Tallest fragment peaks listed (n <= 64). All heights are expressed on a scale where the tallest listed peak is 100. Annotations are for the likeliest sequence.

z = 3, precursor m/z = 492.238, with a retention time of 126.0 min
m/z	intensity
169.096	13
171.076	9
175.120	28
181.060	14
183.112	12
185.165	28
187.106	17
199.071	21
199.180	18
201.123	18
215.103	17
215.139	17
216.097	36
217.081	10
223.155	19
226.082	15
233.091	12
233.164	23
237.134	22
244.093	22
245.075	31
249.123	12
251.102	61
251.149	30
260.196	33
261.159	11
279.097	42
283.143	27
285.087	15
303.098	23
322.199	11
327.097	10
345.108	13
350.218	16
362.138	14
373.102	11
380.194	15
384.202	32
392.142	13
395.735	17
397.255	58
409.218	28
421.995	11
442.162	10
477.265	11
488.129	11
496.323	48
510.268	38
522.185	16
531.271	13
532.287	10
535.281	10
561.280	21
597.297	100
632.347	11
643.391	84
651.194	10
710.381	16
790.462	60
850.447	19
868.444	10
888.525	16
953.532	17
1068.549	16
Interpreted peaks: 260.196 y_2 | 397.255 y_3 | 496.323 y_4 | 643.391 y_5 | 322.199 y_5++ | 790.462 y_6 | 395.735 y_6++ | 953.532 y_7 | 477.265 y_7++ | 1068.549 y_8 | 244.093 b_2 | 522.185 b_4 | 226.082 b_2-H2O | 216.097 a_2 | 350.218 int(VHI) | 384.202 int(FVH) | 442.162 int(YDY) | 531.271 int(FFVH)
Leading candidate: NEYDYFFVHIK
ID confidence: firm, 99%
Backbone bonds with an ion: 8 of 10; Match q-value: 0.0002; Taxon: Aquifex aeolicus; Cleavage: one end was not made by the enzyme; Order taken from the database: N1-E2, I10-K11

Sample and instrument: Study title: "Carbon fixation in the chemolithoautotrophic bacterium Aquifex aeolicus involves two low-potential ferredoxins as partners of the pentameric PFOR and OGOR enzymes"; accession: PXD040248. Organism: Aquifex aeolicus. Conditions of this sample: strain: VF5; material: cells; medium: SME mineral medium with thiosulfate under H2/CO2; time: late exponential phase; extract: total protein extract (5% SDS), S-Trap digestion. The digesting enzyme was trypsin. How were the spectra acquired? On Q Exactive, using HCD.